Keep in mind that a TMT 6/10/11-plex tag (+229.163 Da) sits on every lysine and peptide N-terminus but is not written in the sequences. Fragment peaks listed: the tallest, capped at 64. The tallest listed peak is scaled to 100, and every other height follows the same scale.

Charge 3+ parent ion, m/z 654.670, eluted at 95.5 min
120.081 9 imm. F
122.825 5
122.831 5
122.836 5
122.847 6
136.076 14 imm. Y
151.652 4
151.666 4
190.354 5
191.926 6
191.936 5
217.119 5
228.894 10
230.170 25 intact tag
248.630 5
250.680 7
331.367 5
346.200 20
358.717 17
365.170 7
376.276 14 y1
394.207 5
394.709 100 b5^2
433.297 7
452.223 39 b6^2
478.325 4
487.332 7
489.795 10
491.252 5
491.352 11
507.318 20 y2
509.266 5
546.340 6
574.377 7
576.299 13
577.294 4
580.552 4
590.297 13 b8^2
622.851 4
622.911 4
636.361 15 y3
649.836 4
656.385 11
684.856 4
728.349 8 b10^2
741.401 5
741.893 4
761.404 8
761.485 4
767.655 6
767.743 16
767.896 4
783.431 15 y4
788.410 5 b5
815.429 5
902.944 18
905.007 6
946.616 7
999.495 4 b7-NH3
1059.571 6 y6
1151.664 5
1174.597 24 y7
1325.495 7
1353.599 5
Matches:
1. TREGN[+0.9840]DLYFEMK (0.95)
Theoretical neutral mass: 1960.9970 Da
Matched intensity: 48%
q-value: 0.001
Source protein: ATP synthase subunit beta (atpD, A0A171J9P8)
Organism: Lacticaseibacillus rhamnosus
Order not shown by the fragments: T1-N5, L7-Y8

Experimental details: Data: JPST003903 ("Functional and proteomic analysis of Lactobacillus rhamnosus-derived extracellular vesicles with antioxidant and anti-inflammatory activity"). The sample originates from Lacticaseibacillus rhamnosus. Conditions of this sample: strain: BS-Pro-8 (KCTC 15876BP); material: bacterial vesicles (extracellular vesicles and cell-derived vesicles, pooled); method: TMT 6-plex, nano-LC C18, Orbitrap Exploris 480; tmt channels: extracellular vesicles and cell-derived vesicles. The proteins were cleaved with trypsin. The experiment used HCD for fragmentation.